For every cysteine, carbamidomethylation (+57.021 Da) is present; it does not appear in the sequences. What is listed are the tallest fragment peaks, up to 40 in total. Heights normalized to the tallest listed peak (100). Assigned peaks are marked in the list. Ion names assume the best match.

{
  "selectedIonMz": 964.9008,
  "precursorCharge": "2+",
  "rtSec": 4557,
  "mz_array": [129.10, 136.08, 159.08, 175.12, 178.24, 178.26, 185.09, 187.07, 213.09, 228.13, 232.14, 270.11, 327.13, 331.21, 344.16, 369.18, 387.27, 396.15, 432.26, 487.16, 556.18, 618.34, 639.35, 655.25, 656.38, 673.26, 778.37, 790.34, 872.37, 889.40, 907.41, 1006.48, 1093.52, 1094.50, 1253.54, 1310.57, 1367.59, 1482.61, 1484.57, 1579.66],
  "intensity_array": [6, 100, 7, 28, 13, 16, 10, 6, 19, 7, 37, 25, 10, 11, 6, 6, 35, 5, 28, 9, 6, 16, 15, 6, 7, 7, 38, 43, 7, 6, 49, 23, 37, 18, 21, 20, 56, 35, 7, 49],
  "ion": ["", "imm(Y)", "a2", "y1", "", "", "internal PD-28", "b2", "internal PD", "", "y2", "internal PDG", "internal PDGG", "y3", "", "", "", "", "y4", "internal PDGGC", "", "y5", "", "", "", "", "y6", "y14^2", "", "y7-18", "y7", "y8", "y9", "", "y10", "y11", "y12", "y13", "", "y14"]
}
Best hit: DAYPDGGCSVECWTVGR
Estimated probability: 99%
PTMs: only the fixed ones
Share of listed intensity explained: 80%
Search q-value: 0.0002
Organism: Moorella thermoacetica
Precursor neutral mass: 1927.787 Da
Order not fixed by the main ion series: D1-A2

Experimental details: Sample species: Moorella thermoacetica ATCC 39073. Experimental condition: strain: ATCC 39073. The digest was prepared with trypsin. Acquired on Orbitrap Fusion Lumos with HCD.